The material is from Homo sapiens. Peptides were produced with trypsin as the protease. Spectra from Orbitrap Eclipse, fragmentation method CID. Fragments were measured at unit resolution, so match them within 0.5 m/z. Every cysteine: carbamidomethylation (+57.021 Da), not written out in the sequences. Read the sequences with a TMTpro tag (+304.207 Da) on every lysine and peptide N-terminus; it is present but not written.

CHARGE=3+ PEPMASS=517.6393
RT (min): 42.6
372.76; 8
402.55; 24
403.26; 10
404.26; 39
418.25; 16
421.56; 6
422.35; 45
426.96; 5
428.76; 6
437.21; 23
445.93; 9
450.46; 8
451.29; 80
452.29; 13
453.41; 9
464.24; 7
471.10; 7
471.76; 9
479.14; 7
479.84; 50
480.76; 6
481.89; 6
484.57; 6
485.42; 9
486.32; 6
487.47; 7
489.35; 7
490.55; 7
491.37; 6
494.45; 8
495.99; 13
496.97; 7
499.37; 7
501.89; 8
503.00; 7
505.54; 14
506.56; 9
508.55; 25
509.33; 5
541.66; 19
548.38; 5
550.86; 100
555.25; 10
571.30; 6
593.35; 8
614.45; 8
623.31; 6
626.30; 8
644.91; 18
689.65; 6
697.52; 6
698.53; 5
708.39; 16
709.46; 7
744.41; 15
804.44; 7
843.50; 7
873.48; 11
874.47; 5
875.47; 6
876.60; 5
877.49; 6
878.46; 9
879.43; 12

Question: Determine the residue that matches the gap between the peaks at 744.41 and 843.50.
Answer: The separation is 99.09, consistent with valine (V) at residue mass 99.07.

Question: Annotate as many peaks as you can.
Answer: y_1 +K at 451.29, y_3 +AA at 593.35, y_4 +D at 708.39, b_4 at 744.41, b_4++ at 372.76, b_5 +V at 843.50, b_5++ at 422.35, b_6++ +D at 479.84, b_8++ +AA at 550.86, b_1 or y_5++ at 404.26, y_1 13C at 452.29, y_4 13C at 709.46

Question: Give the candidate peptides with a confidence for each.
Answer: VPENVDAAK, firm, 99%

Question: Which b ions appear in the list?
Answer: b4, b5, b6 and b8.